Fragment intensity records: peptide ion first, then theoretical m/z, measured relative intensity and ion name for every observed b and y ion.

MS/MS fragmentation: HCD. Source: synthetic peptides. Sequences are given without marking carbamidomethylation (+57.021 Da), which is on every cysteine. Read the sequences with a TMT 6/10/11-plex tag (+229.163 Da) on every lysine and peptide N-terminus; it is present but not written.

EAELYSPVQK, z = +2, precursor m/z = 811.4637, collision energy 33
359.213: 63 [b_1]
376.276: 64 [y_1]
394.247: 1 [y_5²⁺]
430.250: 37 [b_2]
504.334: 50 [y_2]
559.292: 100 [b_3]
603.403: 5 [y_3]
672.377: 68 [b_4]
700.456: 88 [y_4]
787.488: 61 [y_5]
835.440: 50 [b_5]
922.472: 40 [b_6]
950.551: 26 [y_6]
1019.525: 2 [b_7]
1063.635: 13 [y_7]
1118.593: 7 [b_8]
1192.677: 6 [y_8]
1246.652: 5 [b_9]
1263.715: 7 [y_9]

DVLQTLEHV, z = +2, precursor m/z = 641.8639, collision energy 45
255.145: 80 [y_2]
345.197: 79 [b_1]
384.188: 4 [y_3]
444.266: 100 [b_2]
557.350: 93 [b_3]
685.408: 73 [b_4]
786.456: 39 [b_5]
899.540: 8 [b_6]
1028.583: 5 [b_7]

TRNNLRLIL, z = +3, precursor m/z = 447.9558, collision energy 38
132.102: 100 [y_1]
244.163: 47 [b_2²⁺]
245.186: 33 [y_2]
301.185: 20 [b_3²⁺]
331.218: 20 [b_1]
358.206: 87 [b_4²⁺]
414.748: 80 [b_5²⁺]
487.319: 7 [b_2]
492.799: 20 [b_6²⁺]
506.325: 13 [y_8²⁺]
514.371: 40 [y_4]
549.341: 20 [b_7²⁺]
627.455: 27 [y_5]
741.498: 20 [y_6]
855.541: 20 [y_7]

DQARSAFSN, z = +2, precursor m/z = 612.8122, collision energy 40
133.061: 39 [y_1]
220.093: 59 [y_2]
345.197: 100 [b_1]
350.701: 73 [b_4²⁺]
394.217: 25 [b_5²⁺]
429.735: 25 [b_6²⁺]
473.256: 48 [b_2]
503.269: 32 [b_7²⁺]
544.293: 43 [b_3]
546.785: 59 [b_8²⁺]
880.427: 57 [y_8]

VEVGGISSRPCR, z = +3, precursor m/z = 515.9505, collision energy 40
175.119: 100 [y_1]
216.605: 4 [y_3²⁺]
294.655: 3 [y_4²⁺]
329.239: 25 [b_1]
335.150: 3 [y_2]
338.171: 6 [y_5²⁺]
381.687: 6 [y_6²⁺]
432.202: 59 [y_3]
438.229: 3 [y_7²⁺]
458.281: 63 [b_2]
466.740: 3 [y_8²⁺]
495.251: 7 [y_9²⁺]
544.785: 18 [y_10²⁺]
557.825: 7 [b_9²⁺]
609.306: 31 [y_11²⁺]
614.371: 27 [b_4]
671.393: 94 [b_5]
686.366: 19 [b_11²⁺]
762.368: 4 [y_6]
784.477: 11 [b_6]
871.509: 10 [b_7]
932.473: 8 [y_8]
989.495: 8 [y_9]

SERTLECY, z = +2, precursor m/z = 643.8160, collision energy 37
182.081: 28 [y_1]
317.202: 13 [b_1]
342.112: 69 [y_2]
352.200: 22 [b_4²⁺]
408.742: 14 [b_5²⁺]
446.245: 26 [b_2]
471.154: 5 [y_3]
473.264: 100 [b_6²⁺]
553.279: 44 [b_7²⁺]
602.346: 6 [b_3]
703.394: 4 [b_4]
816.478: 5 [b_5]
841.387: 20 [y_6]
945.520: 12 [b_6]
970.430: 11 [y_7]

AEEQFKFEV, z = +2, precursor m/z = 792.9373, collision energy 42
301.207: 64 [b_1]
430.250: 72 [b_2]
559.292: 81 [b_3]
596.342: 31 [b_6²⁺]
669.877: 10 [b_7²⁺]
687.351: 100 [b_4]
734.398: 11 [b_8²⁺]
751.455: 28 [y_4]
834.419: 43 [b_5]
898.524: 13 [y_5]
1026.582: 9 [y_6]
1155.625: 8 [y_7]
1284.667: 6 [y_8]

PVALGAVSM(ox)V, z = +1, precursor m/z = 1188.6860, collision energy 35
265.122: 2 [y_2]
327.223: 3 [b_1]
352.154: 2 [y_3]
426.291: 61 [b_2]
497.328: 100 [b_3]
610.413: 48 [b_4]
667.434: 65 [b_5]
738.471: 75 [b_6]
837.540: 30 [b_7]
924.572: 13 [b_8]

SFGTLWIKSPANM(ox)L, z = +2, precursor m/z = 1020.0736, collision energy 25
317.202: 25 [b_1]
464.271: 25 [b_2]
521.292: 17 [b_3]
561.270: 83 [y_5]
622.340: 25 [b_4]
648.302: 58 [y_6]
696.426: 50 [b_8²⁺]
735.424: 75 [b_5]
739.942: 83 [b_9²⁺]
823.987: 58 [b_11²⁺]
861.976: 8 [y_13²⁺]
881.009: 100 [b_12²⁺]
921.503: 67 [b_6]
954.526: 83 [b_13²⁺]
1005.560: 83 [y_7]
1034.587: 75 [b_7]
1118.644: 42 [y_8]
1304.723: 33 [y_9]
1391.845: 42 [b_8]
1417.807: 8 [y_10]
1478.877: 33 [b_9]

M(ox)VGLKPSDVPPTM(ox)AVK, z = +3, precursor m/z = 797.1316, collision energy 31
376.276: 22 [y_1]
377.206: 6 [b_1]
446.262: 6 [y_6²⁺]
475.344: 8 [y_2]
476.274: 3 [b_2]
494.789: 94 [y_7²⁺]
502.322: 25 [b_5²⁺]
546.381: 8 [y_3]
594.365: 3 [b_7²⁺]
646.380: 3 [b_4]
651.878: 100 [b_8²⁺]
693.417: 3 [y_4]
701.412: 69 [b_9²⁺]
749.939: 14 [b_10²⁺]
794.464: 3 [y_5]
848.989: 3 [b_12²⁺]
872.508: 3 [y_12²⁺]
891.517: 17 [y_6]
957.560: 6 [y_14²⁺]
988.570: 42 [y_7]
1003.637: 6 [b_5]
1007.095: 6 [y_15²⁺]
1087.638: 22 [y_8]
1302.749: 11 [b_8]
1386.750: 8 [y_11]
1401.818: 19 [b_9]

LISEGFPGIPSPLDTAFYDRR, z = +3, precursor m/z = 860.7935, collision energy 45
166.114: 15 [y_2²⁺]
175.119: 54 [y_1]
305.159: 1 [y_4²⁺]
331.220: 24 [y_2]
343.254: 68 [b_1]
378.693: 2 [y_5²⁺]
414.212: 3 [y_6²⁺]
456.338: 44 [b_2]
464.735: 9 [y_7²⁺]
522.249: 2 [y_8²⁺]
543.370: 25 [b_3]
627.317: 5 [y_10²⁺]
670.833: 1 [y_11²⁺]
672.413: 38 [b_4]
719.360: 2 [y_12²⁺]
729.434: 100 [b_5]
756.379: 1 [y_5]
876.503: 50 [b_6]
928.464: 3 [y_7]
973.556: 5 [b_7]
1030.577: 22 [b_8]
1143.661: 1 [b_9]

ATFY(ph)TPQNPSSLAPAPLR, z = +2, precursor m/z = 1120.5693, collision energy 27
175.119: 23 [y_1]
288.203: 4 [y_2]
301.207: 61 [b_1]
385.256: 47 [y_3]
402.255: 44 [b_2]
456.293: 6 [y_4]
549.323: 24 [b_3]
553.346: 100 [y_5]
624.383: 53 [y_6]
737.467: 10 [y_7]
792.353: 39 [b_4]
824.499: 11 [y_8]
893.401: 60 [b_5]
1008.584: 79 [y_10]
1118.512: 28 [b_7]
1122.627: 37 [y_11]
1232.555: 55 [b_8]
1347.738: 62 [y_13]
1448.786: 22 [y_14]
1616.756: 10 [b_12]
1687.793: 29 [b_13]
1691.815: 11 [y_15]
1838.884: 11 [y_16]
1855.883: 9 [b_15]
1939.931: 14 [y_17]